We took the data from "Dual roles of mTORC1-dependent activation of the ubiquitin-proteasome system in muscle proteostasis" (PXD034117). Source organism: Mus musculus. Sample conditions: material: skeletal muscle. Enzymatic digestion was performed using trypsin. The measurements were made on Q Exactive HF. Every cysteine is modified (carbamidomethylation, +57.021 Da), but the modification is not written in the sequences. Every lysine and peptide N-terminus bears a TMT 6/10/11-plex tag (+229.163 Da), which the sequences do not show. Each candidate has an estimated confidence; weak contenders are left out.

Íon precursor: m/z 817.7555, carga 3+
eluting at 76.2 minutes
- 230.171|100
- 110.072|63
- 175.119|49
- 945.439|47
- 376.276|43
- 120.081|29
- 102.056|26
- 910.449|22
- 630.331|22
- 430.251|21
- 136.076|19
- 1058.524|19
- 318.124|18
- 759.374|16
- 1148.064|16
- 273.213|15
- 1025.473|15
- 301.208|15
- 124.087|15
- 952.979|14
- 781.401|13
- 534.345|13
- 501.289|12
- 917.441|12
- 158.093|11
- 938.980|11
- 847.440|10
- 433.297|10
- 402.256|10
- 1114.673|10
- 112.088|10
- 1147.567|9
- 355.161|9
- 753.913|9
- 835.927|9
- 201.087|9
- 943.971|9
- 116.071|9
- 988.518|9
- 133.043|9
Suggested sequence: AEAEEGELLVRDEFSVLCR (very strong)
PTMs: only the fixed ones
Theoretical neutral mass: 2450.2314 Da
Precursor mass error: +5.4 ppm
Explained intensity: 69%
Bonds covered: 12 of 18
From protein: Ryanodine receptor 1 (Ryr1, E9PZQ0)
Position in protein: 3386-3404
Measured neutral mass: 2450.245 Da
Explained peaks: 102.056 -> E immonium, 112.088 -> R-NH3 immonium, 120.081 -> F immonium, 133.043 -> C(cam) immonium, 158.093 -> y_1-NH3, 175.119 -> y_1, 201.087 -> internal-EA, 230.171 -> intact tag, 273.213 -> a_1, 301.208 -> b_1, 318.124 -> y_2-NH3, 402.256 -> a_2, 430.251 -> b_2, 501.289 -> b_3, 630.331 -> b_4, 753.913 -> y_12^2, 759.374 -> b_5, 781.401 -> y_6, 835.927 -> b_13^2, 910.449 -> y_7, 917.441 -> a_7, 943.971 -> b_15-H2O^2, 945.439 -> b_7, 952.979 -> b_15^2, 1025.473 -> y_8, 1058.524 -> b_8